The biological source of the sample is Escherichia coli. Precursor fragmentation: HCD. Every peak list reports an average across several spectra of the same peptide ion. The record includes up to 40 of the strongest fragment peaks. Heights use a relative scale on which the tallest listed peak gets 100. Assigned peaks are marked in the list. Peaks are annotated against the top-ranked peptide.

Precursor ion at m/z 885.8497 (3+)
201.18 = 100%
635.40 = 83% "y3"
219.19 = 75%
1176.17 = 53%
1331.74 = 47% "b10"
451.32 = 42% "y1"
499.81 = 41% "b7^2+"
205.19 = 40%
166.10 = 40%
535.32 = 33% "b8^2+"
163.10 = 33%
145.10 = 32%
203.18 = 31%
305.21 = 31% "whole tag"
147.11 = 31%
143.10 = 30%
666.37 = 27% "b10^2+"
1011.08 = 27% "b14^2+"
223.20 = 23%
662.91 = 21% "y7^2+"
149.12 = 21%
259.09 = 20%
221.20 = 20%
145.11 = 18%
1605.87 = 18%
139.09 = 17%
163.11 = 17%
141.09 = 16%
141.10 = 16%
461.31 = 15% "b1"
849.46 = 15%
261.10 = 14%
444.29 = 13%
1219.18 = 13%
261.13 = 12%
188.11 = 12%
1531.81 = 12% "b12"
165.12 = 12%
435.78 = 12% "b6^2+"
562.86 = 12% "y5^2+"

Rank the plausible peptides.
[iTRAQ8plex]-RGPAIAQAFDAEGK[iTRAQ8plex]PSK[iTRAQ8plex] - 99%